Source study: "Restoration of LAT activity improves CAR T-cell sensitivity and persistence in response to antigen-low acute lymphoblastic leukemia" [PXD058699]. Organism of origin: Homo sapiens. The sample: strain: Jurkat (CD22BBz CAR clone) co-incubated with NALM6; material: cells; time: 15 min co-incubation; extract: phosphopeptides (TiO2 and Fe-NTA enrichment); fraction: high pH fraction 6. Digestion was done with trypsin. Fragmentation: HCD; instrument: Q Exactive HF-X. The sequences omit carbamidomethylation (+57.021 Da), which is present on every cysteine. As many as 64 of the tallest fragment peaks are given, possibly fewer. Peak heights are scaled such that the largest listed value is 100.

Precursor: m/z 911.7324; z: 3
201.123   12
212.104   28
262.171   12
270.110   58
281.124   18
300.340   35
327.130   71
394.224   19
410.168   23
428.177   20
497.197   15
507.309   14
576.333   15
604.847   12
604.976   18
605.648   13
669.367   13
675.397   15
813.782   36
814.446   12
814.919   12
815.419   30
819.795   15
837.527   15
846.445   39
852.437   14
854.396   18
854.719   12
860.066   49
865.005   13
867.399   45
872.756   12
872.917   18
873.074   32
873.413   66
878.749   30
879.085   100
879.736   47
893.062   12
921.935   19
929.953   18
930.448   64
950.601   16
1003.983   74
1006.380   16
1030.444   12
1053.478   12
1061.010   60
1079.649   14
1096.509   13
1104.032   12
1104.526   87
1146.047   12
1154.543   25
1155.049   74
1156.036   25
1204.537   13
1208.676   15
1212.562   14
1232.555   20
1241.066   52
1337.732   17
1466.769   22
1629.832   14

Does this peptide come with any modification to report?
Yes, it has a heavy SILAC label on R17, phosphorylation on S19 and a SILAC label on K23.

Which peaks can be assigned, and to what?
212.10 b3+; 262.17 y2-H2O+; 270.11 int. PGD; 327.13 b4+; 394.22 y3+; 410.17 b5-H2O+; 428.18 b5+; 497.20 b6-H2O+; 507.31 y4+; 576.33 y5-H3PO4+; 604.85 y10-H3PO4++; 669.37 y11-H3PO4++; 675.40 y6-H3PO4+; 815.42 y13-H3PO4++; 837.53 y7-H3PO4+; 879.09 precursor-H3PO4+++; 921.94 y14++; 930.45 y15-H3PO4++; 950.60 y8-H3PO4+; 1003.98 y16-H3PO4++; 1006.38 b10+; 1030.44 b18++; 1061.01 y17-H3PO4++; 1079.65 y9-H3PO4+; 1104.53 y18-H3PO4++; 1155.05 y19-H3PO4++; 1208.68 y10-H3PO4+; 1212.56 y20-H3PO4++; 1241.07 y21-H3PO4++; 1337.73 y11-H3PO4+; 1466.77 y12-H3PO4+; 1629.83 y13-H3PO4+

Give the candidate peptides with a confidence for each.
GPGDTSNFDDYEEEEIR(+6.02)VS(+79.97)INEK(+4.03)
Certainty: confident
Other candidates: none found

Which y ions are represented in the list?
y3, y4 and y14.